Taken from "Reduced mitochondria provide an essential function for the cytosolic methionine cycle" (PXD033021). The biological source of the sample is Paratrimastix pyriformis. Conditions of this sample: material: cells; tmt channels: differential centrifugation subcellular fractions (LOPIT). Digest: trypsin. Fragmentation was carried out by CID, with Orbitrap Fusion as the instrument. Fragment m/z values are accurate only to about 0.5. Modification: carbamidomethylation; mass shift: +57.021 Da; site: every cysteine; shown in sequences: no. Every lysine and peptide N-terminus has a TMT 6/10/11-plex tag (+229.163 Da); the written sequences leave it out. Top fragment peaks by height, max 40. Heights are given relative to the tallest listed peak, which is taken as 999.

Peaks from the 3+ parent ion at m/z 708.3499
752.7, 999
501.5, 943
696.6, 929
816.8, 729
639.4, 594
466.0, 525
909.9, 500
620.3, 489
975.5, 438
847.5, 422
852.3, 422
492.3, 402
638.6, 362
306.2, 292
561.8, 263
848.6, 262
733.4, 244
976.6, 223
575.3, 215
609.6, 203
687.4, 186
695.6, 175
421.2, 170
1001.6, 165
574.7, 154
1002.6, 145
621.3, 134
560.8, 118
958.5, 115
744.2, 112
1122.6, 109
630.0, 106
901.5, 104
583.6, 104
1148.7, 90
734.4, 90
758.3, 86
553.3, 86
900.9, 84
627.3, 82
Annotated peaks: y2 306.2, y3 421.2, y4 492.3, y5 620.3, y6 733.4, y7 847.5, y8 975.5, y9 1122.6, y9++ 561.8, b3 627.3, b6++ 466.0, b7 1001.6, b7++ 501.5, b8 1148.7, b8++ 575.3, b9++ 638.6, b11++ 752.7, b12++ 816.8, b13++ 852.3, b14++ 909.9, y8-NH3 958.5, b9-H2O++ 630.0, y5 isotope 621.3, y6 isotope 734.4, y7 isotope 848.6, y8 isotope 976.6
Assignment: HLFMGDAFQNLQADMR, probability 0.99
Mods: only the fixed ones
Chemical formula: C90[13C]4H144N25[15N]O26S2
Calculated monoisotopic mass: 2122.0291 Da
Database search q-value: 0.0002
Source protein: Uncharacterized protein (PAPYR_829, A0ABQ8UW42)
Location: 362-377